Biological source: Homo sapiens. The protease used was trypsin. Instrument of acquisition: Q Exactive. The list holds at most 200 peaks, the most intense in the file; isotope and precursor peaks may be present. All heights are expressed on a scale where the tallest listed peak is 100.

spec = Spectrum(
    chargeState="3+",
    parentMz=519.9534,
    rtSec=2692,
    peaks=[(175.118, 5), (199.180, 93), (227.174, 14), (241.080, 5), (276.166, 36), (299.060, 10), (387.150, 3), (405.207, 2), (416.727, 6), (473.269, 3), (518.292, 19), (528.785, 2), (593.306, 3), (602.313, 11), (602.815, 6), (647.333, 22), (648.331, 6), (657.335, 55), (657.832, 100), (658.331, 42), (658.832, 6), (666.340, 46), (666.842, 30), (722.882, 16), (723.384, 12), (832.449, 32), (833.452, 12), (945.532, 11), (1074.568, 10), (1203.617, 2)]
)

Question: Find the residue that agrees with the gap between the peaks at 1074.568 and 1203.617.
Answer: The gap amounts to 129.049; the matching residue is glutamate (E) at residue mass 129.043.

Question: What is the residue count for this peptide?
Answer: 13 residues.

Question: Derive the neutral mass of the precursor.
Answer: Take the m/z, subtract 1.00728, multiply what remains by 3, and you get 1556.838 Da.

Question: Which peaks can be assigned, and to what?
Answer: 175.12 -> y1 | 276.17 -> y2 | 405.21 -> y3 | 518.29 -> y4 | 647.33 -> y5 | 832.45 -> y7 | 416.73 -> y7^2+ | 945.53 -> y8 | 473.27 -> y8^2+ | 1074.57 -> y9 | 1203.62 -> y10 | 602.31 -> y10^2+ | 666.34 -> y11^2+ | 722.88 -> y12^2+ | 227.17 -> b2 | 528.79 -> y9-H2O^2+ | 593.31 -> y10-H2O^2+ | 657.34 -> y11-H2O^2+ | 657.83 -> y11-NH3^2+ | 199.18 -> a2 | 387.15 -> int. QEE | 602.82 -> y10^2+ isotope | 648.33 -> y5 isotope | 658.33 -> y11-NH3^2+ isotope | 658.83 -> y11-NH3^2+ 2nd isotope | 666.84 -> y11^2+ isotope | 723.38 -> y12^2+ isotope | 833.45 -> y7 isotope

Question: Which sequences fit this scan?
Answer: LIQEELGKQ(+0.98)LETR, 0.99

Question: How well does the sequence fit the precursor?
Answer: The calculated value is m/z 519.9543, and the resulting error is -1.7 ppm.

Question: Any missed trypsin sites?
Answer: 1 left uncut: after K8.

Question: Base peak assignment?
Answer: m/z 657.832 = y11-NH3^2+; the last 11 residues (QEELGKQLETR), charge 2+ after loss of ammonia.